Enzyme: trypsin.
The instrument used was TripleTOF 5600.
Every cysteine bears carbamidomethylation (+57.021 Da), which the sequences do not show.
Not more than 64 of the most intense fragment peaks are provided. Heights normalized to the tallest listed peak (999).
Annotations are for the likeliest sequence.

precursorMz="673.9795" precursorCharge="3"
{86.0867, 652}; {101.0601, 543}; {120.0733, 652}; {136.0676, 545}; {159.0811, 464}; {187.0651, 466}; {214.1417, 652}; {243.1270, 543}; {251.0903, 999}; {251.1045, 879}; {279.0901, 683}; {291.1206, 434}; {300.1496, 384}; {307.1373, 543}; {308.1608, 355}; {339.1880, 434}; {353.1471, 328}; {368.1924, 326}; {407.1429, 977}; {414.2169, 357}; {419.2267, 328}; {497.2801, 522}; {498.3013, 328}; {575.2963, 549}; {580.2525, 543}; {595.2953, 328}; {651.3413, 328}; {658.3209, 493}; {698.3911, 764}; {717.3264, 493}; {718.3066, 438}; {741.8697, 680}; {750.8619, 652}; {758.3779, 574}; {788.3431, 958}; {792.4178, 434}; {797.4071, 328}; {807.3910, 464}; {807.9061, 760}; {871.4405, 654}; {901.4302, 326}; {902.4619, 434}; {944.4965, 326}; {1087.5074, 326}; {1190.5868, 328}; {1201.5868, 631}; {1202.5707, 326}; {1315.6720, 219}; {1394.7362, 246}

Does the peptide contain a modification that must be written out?
No, none.

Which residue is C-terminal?
Lysine, written K.

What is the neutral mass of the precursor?
Taking the proton mass 1.00728 off the m/z and then multiplying by 3 gives 2018.917 Da.

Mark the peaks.
580.2525 [y4] | 717.3264 [y5] | 788.3431 [y6] | 901.4302 [y7] | 1087.5074 [y8] | 750.8619 [y12(2+)] | 807.3910 [y13(2+)] | 871.4405 [y14(2+)] | 251.1045 [a2]

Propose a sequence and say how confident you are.
DYQLEGLNWLAHSWCK (confidence 0.99)

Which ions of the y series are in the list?
y4, y5, y6, y7, y8, y12, y13 and y14.

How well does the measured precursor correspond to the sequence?
m/z (calc) = 673.9842; error = -7.0 ppm.

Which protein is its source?
Chromodomain-helicase-DNA-binding protein 2 (CHD2, O14647), residues 486 to 501.

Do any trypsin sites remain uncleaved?
None present.